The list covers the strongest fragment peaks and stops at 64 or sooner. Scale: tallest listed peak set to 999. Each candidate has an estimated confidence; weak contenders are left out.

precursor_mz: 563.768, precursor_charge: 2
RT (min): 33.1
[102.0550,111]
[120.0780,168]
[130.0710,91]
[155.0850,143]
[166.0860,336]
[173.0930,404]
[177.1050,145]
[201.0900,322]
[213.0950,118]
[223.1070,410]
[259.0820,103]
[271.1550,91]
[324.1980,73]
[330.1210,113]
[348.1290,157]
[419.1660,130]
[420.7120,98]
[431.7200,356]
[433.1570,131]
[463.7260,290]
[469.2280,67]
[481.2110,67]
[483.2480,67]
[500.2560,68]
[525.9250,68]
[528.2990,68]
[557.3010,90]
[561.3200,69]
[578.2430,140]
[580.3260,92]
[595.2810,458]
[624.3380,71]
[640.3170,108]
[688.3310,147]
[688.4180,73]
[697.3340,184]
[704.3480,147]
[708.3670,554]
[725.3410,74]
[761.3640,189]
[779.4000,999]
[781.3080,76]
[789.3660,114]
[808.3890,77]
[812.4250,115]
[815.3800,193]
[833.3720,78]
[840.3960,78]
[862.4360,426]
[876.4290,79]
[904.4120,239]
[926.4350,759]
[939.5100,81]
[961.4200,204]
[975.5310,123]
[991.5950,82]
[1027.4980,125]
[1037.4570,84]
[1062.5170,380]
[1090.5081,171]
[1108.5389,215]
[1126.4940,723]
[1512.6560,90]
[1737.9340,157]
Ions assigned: 166.0860 y1; 223.1070 y2; 595.2810 y5; 708.3670 y6; 779.4000 y7; 926.4350 y8; 463.7260 y8++; 201.0900 b2; 348.1290 b3; 419.1660 b4; 688.3310 b6; 904.4120 b8; 862.4360 y8-CH4SO; 431.7200 y8-CH4SO++; 1037.4570 y9-H2O; 173.0930 a2; 102.0550 immonium E; 120.0780 immonium F
Match: AEM(+15.99)ALRSEGF
Posterior probability: 99%
Chemical formula: C47H75N13O17S; Calculated monoisotopic mass: 1125.5125 Da; Bond coverage: 7 of 9; From protein: BTB/POZ domain-containing protein 6 (BTBD6, Q96KE9); Residues: 268-277

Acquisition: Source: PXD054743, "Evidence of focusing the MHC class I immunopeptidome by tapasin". This one is from Homo sapiens. Experimental condition: strain: LCL 721.220; material: B-lymphoblast cell line; genotype: HLA-B*44:05 with tapasin; extract: MHC class I immunoaffinity purified peptides, acid eluted; fraction: 6. Data were acquired on peptides that had not been treated with a protease. Source instrument: TripleTOF 5600.